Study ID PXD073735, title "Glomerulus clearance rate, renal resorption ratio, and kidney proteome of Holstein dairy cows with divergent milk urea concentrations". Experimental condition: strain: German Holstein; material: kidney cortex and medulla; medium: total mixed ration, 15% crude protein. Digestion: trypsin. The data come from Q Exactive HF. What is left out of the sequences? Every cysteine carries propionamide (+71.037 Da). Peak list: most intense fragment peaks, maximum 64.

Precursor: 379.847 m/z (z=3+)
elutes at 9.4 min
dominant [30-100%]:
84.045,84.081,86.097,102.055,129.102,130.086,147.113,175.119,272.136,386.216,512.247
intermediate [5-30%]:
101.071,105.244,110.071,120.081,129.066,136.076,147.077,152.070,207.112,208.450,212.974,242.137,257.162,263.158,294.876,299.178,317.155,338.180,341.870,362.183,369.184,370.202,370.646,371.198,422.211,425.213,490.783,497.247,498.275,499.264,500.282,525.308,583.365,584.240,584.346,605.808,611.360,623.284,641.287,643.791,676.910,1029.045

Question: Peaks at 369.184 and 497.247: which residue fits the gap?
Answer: Here the gap is 128.063, a match for glutamine (Q) with its residue mass of 128.059.

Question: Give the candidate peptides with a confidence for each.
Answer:
- RDPQESSYR - 99%

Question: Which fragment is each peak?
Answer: 84.045 imm. E-H2O, 101.071 imm. Q, 102.055 imm. E, 136.076 imm. Y, 175.119 y1, 272.136 b2, 338.180 y2, 369.184 b3, 425.213 y3, 497.247 b4, 512.247 y4, 623.284 y5-H2O, 641.287 y5

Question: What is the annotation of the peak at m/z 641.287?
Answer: The signal at m/z 641.287 is annotated y5: the last 5 residues (ESSYR), charge 1+.

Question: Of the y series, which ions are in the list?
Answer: y1, y2, y3, y4 and y5.

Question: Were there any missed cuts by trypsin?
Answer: The enzyme failed to cut after R1, giving a count of 1.

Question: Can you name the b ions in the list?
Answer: b2, b3 and b4.